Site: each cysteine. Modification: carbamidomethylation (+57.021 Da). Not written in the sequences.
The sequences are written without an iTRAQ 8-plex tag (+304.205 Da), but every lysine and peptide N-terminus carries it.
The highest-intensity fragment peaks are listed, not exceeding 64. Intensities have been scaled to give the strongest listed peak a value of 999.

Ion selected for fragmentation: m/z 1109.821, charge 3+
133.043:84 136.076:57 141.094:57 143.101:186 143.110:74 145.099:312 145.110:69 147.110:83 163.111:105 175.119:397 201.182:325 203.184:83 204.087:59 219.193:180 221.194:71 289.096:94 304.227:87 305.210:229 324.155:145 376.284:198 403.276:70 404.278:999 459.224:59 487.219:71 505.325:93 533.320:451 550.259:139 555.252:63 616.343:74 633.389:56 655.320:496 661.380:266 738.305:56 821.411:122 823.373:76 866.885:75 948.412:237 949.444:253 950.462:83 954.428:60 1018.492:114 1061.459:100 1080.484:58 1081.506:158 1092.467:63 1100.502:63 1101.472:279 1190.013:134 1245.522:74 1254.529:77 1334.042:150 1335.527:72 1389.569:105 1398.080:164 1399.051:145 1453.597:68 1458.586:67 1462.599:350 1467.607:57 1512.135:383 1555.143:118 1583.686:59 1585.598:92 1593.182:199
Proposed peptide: VEQCQCPPEYSGLSCEQCRPGYYR
Confidence: near certain
PTMs: only the fixed ones; Theoretical neutral mass: 3326.4520 Da; Bond coverage: 13 of 23; Species: Penaeus vannamei; Measured neutral mass: 3326.441 Da
Assignments:
y1 175.12
y5 655.32
y8(2+) 550.26
y11(2+) 738.31
y13(2+) 823.37
y14(2+) 866.89
y15(2+) 948.41
y17(2+) 1061.46
y19(2+) 1190.01
y21(2+) 1334.04
y22(2+) 1398.08
y23(2+) 1462.60
b1 404.28
b2 533.32
b3 661.38
b4 821.41
y7-NH3 954.43
y11-NH3 1458.59
y18-NH3(2+) 1101.47
y20-NH3(2+) 1245.52
y22-NH3(2+) 1389.57
y23-H2O(2+) 1453.60
b6-NH3 1092.47
a1 376.28
a2 505.33
a3 633.39
int(QC) 289.10
int(PPE) 324.16
int(PPEY) 487.22
immonium C(cam) 133.04
immonium Y 136.08

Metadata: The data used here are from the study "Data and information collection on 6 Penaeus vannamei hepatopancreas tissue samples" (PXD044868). This sample is of Penaeus vannamei origin. Conditions of this sample: material: hepatopancreas; treatment: white spot syndrome virus infection; time: 12 h post infection. For digestion, trypsin was used. Measured on Q Exactive HF.